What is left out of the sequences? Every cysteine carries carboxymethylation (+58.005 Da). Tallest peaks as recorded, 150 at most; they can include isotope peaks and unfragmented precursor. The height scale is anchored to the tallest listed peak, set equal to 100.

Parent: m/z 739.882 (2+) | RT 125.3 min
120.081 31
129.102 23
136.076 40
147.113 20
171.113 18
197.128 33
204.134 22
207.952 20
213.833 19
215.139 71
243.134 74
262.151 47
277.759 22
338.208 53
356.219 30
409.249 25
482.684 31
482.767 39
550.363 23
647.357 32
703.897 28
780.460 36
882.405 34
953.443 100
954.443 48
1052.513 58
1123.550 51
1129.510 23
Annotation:
- y1, 147.113
- y2, 204.134
- y7, 882.405
- y8, 953.443
- y9, 1052.513
- y10, 1123.550
- b2, 243.134
- b3, 356.219
- y1-18, 129.102
- b3-18, 338.208
- b4-18, 409.249
- a2, 215.139
- internal AV, 171.113
- imm. F, 120.081
- y8 M+1, 954.443
Suggested sequence: ELLAVACEQFLGK [confident]
Calculated mass: 1477.7487 Da; Matched intensity: 63%; Bonds covered: 7 of 12; From protein: Flotillin-2 (FLOT2, Q14254); Taxon: Homo sapiens; Precursor neutral mass: 1477.749 Da; Order not fixed by the main ion series: E1-L2, C7-L11

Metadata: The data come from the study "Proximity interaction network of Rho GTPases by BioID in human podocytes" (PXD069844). The sample is from Homo sapiens. The sample: material: immortalized podocytes, streptavidin pulldown. The enzyme used for digestion was trypsin. The spectra were recorded on Orbitrap Fusion.